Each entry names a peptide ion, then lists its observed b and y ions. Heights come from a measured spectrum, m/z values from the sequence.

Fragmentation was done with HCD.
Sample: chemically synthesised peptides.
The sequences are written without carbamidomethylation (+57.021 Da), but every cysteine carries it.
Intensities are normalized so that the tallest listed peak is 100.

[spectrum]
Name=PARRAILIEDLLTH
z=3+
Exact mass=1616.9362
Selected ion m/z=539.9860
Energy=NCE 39
(156.077, 56) <y1>|(241.153, 1) <b4 2+>|(257.124, 11) <y2>|(325.198, 1) <b3>|(370.208, 1) <y3>|(389.756, 3) <b7 2+>|
(446.298, 2) <b8 2+>|(510.819, 6) <b9 2+>|(568.333, 100) <b10 2+>|(569.329, 7) <y10 2+>|(624.875, 15) <b11 2+>|(681.417, 6) <b12 2+>

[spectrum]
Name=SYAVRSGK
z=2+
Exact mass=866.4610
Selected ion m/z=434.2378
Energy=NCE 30
(147.113, 16) <y1>|(204.134, 3) <y2>|(251.103, 18) <b2>|(291.166, 2) <y3>|(309.190, 7) <y6 2+>|(322.140, 3) <b3>|
(390.722, 19) <y7 2+>|(447.267, 6) <y4>|(546.336, 19) <y5>|(577.309, 2) <b5>|(617.373, 100) <y6>|(664.341, 2) <b6>|
(721.363, 4) <b7>|(780.436, 5) <y7>

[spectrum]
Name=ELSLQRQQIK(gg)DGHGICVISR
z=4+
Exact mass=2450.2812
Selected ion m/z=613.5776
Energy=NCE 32
(175.119, 7) <y1>|(243.134, 7) <b2>|(262.151, 4) <y2>|(317.671, 2) <y5 2+>|(330.166, 1) <b3>|(375.235, 7) <y3>|
(471.253, 9) <y8 2+>|(474.303, 7) <y4>|(490.261, 3) <y12 3+>|(499.764, 12) <y9 2+>|(548.809, 3) <b9 2+>|(557.277, 8) <y10 2+>|
(627.667, 17) <y15 3+>|(634.334, 24) <y5>|(670.353, 40) <y16 3+>|(678.346, 24) <y11 2+>|(708.048, 21) <y17 3+>|(734.888, 10) <y12 2+>|
(737.059, 100) <y18 3+>|(747.418, 5) <y6>|(774.753, 6) <y19 3+>|(804.440, 28) <y7>|(855.468, 2) <b7>|(941.499, 4) <y8>|
(998.520, 4) <y9>|(1113.547, 5) <y10>

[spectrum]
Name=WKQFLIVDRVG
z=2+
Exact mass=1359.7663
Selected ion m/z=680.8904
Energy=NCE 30
(315.182, 33) <b2>|(331.209, 13) <y3>|(443.240, 32) <b3>|(446.236, 10) <y4>|(545.304, 29) <y5>|(587.851, 30) <y10 2+>|
(590.309, 6) <b4>|(593.840, 5) <b9 2+>|(643.374, 5) <b10 2+>|(658.388, 57) <y6>|(703.393, 6) <b5>|(771.472, 35) <y7>|
(816.477, 4) <b6>|(915.545, 2) <b7>|(918.541, 60) <y8>|(1030.572, 5) <b8>|(1046.599, 100) <y9>|(1174.694, 4) <y10>|
(1186.673, 2) <b9>

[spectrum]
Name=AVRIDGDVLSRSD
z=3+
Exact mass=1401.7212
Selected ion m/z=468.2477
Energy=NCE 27
(134.045, 2) <y1>|(171.113, 2) <b2>|(221.077, 1) <y2>|(289.151, 17) <y5 2+>|(327.214, 2) <b3>|(338.685, 2) <y6 2+>|
(364.190, 12) <b7 2+>|(377.178, 5) <y3>|(413.725, 2) <b8 2+>|(440.298, 1) <b4>|(464.210, 100) <y4>|(555.325, 5) <b5>|
(577.294, 88) <y5>|(591.833, 2) <b11 2+>|(612.346, 4) <b6>|(616.815, 6) <y11 2+>|(666.349, 1) <y12 2+>|(676.362, 6) <y6>|
(727.373, 87) <b7>|(826.442, 39) <b8>

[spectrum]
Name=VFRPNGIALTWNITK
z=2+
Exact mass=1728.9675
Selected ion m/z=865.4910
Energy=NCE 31
(147.113, 35) <y1>|(247.144, 3) <b2>|(248.160, 100) <y2>|(361.245, 22) <y3>|(403.245, 32) <b3>|(428.245, 11) <b8 2+>|
(475.287, 25) <y4>|(484.787, 7) <b9 2+>|(535.311, 20) <b10 2+>|(614.341, 6) <b5>|(628.351, 6) <b11 2+>|(661.367, 14) <y5>|
(671.362, 8) <b6>|(685.372, 11) <b12 2+>|(741.914, 11) <b13 2+>|(742.423, 11) <y13 2+>|(762.414, 16) <y6>|(784.446, 28) <b7>|
(792.438, 4) <b14 2+>|(855.484, 36) <b8>|(875.499, 4) <y7>|(946.536, 9) <y8>|(968.568, 52) <b9>|(1069.615, 73) <b10>|
(1116.641, 3) <y10>|(1255.695, 30) <b11>|(1327.737, 10) <y12>|(1369.738, 68) <b12>|(1482.822, 18) <b13>|(1483.838, 17) <y13>|
(1583.869, 7) <b14>

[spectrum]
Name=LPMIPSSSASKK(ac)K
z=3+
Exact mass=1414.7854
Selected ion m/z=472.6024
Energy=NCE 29
(147.113, 4) <y1>|(211.144, 8) <b2>|(266.676, 2) <y4 2+>|(302.195, 3) <y5 2+>|(342.185, 21) <b3>|(345.711, 4) <y6 2+>|
(389.227, 4) <y7 2+>|(432.743, 3) <y8 2+>|(445.313, 2) <y3>|(455.269, 4) <b4>|(481.269, 100) <y9 2+>|(532.345, 10) <y4>|
(537.811, 26) <y10 2+>|(603.332, 10) <y11 2+>|(651.858, 17) <y12 2+>|(690.414, 7) <y6>|(777.446, 7) <y7>|(864.479, 6) <y8>|
(961.531, 39) <y9>|(1074.615, 2) <y10>

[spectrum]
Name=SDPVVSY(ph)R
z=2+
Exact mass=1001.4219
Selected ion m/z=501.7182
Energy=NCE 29
(175.119, 3) <y1>|(203.066, 5) <b2>|(300.119, 6) <b3>|(399.187, 3) <b4>|(400.689, 100) <y6 2+>|(418.149, 3) <y2>|
(498.256, 2) <b5>|(505.181, 26) <y3>|(604.249, 76) <y4>|(703.317, 24) <y5>|(800.370, 23) <y6>

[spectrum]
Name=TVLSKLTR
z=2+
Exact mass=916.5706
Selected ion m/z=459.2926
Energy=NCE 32
(175.119, 16) <y1>|(201.123, 36) <b2>|(259.176, 3) <y4 2+>|(276.167, 5) <y2>|(302.692, 7) <y5 2+>|(314.207, 3) <b3>|
(359.235, 23) <y6 2+>|(389.251, 13) <y3>|(408.769, 6) <y7 2+>|(517.346, 15) <y4>|(604.378, 62) <y5>|(717.462, 100) <y6>|
(816.530, 2) <y7>

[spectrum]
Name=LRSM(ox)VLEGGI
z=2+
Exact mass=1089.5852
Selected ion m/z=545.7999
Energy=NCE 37
(132.102, 100) <y1>|(189.123, 60) <y2>|(246.145, 16) <y3>|(270.192, 7) <b2>|(302.168, 4) <b5 2+>|(357.224, 4) <b3>|
(358.710, 2) <b6 2+>|(375.187, 3) <y4>|(423.231, 3) <b7 2+>|(451.742, 1) <b8 2+>|(504.260, 32) <b4>|(587.340, 2) <y6>|
(603.328, 66) <b5>|(716.412, 31) <b6>|(845.455, 28) <b7>|(902.476, 13) <b8>|(959.498, 21) <b9>